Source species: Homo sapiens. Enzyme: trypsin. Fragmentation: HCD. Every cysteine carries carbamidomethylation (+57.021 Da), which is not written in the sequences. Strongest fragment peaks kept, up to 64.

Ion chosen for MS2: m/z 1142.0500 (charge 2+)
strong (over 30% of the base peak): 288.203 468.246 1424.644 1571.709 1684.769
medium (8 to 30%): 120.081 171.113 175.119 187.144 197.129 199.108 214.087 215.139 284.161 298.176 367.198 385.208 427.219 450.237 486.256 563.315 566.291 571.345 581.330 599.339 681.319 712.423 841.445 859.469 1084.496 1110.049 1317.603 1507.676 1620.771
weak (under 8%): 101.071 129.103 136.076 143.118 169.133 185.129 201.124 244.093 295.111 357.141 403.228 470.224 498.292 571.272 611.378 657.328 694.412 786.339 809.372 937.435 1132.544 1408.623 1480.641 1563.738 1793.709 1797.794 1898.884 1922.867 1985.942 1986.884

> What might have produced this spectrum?
TPVSTIIM(ox)PNEFQQDYDIR
Assignment confidence: 99%

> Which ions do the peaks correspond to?
175.12 y1
288.20 y2
403.23 y3
566.29 y4
681.32 y5
809.37 y6
937.44 y7
1084.50 y8
1424.64 y11
786.34 y12^2
1684.77 y13
1898.88 y15
1985.94 y16
199.11 b2
298.18 b3
385.21 b4
486.26 b5
599.34 b6
712.42 b7
859.47 b8
1507.68 y12-CH4SO
1620.77 y13-CH4SO
367.20 b4-H2O
468.25 b5-H2O
581.33 b6-H2O
694.41 b7-H2O
841.45 b8-H2O
171.11 a2
571.35 a6
1110.05 precursor-CH4SO^2
169.13 internal PV-CO
187.14 internal TI-CO
197.13 internal PV
215.14 internal TI
244.09 internal NE
284.16 internal PVS
498.29 internal PVSTI
611.38 internal PVSTII
101.07 imm Q
120.08 imm F
136.08 imm Y

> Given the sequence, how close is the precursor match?
A theoretical m/z of 1142.0517 puts the error at -1.5 ppm.